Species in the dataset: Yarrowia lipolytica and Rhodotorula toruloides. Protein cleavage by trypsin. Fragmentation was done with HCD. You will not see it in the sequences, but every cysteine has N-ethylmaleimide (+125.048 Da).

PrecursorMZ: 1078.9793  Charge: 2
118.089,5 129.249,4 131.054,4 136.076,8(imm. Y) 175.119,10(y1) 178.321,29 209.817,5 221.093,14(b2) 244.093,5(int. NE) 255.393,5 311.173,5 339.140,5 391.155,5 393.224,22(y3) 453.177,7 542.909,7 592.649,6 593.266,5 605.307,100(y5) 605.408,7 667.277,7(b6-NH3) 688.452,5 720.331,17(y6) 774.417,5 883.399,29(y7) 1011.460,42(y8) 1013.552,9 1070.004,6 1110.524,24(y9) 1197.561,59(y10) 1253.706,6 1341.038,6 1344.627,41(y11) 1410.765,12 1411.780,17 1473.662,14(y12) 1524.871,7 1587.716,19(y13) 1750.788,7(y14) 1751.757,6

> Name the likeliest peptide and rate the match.
YGVSYNEFSVQYDPDAFR (0.99)

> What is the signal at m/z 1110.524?
m/z 1110.524 = y9; the last 9 residues (VQYDPDAFR), charge 1+.

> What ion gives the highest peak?
Identity of m/z 605.307: y5 - the last 5 residues (PDAFR), charge 1+.